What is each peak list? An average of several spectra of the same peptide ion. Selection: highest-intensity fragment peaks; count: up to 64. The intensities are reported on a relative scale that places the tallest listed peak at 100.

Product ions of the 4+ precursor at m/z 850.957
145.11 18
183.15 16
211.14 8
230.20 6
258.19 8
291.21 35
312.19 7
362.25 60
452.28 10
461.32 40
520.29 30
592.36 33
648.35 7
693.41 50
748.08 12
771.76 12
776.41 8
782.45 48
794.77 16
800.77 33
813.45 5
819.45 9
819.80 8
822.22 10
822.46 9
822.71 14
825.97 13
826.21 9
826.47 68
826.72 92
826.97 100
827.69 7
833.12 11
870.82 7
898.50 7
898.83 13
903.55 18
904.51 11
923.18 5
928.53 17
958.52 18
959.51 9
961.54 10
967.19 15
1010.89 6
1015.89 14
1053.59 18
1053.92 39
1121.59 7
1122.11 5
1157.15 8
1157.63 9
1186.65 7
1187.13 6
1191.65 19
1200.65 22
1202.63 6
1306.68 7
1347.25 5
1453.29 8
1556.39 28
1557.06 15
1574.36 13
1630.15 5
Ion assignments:
291.21 → y1
362.25 → y2
461.32 → y3
592.36 → y4
693.41 → y5
903.55 → y7
452.28 → y7²⁺
961.54 → y17²⁺
782.45 → y21³⁺
258.19 → b1
520.29 → b3
648.35 → b4
776.41 → b5
825.97 → y15-H2O²⁺
904.51 → y16-NH3²⁺
958.52 → b7-H3PO4
1200.65 → b21-H3PO4²⁺
230.20 → a1
826.47 → precursor-H3PO4⁴⁺
183.15 → int. PI-CO
211.14 → int. PI
312.19 → int. PIT
145.11 → tag ion
826.72 → precursor-H3PO4⁴⁺ 13C
826.97 → precursor-H3PO4⁴⁺ 13C2
959.51 → b7-H3PO4 13C
Proposed sequence: [iTRAQ4plex]-LFDQQLS[Phospho]PGLRPRPQVPGEASPITMVAK[iTRAQ4plex] [65%]; or [iTRAQ4plex]-LFDQQLSPGLRPRPQVPGEAS[Phospho]PITMVAK[iTRAQ4plex] [35%]
Source protein: Phosphatidylinositol 3,4,5-trisphosphate 5-phosphatase 1 (Inpp5d, Q9ES52)

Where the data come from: The sample comes from Mus musculus. Fragmentation technique: HCD.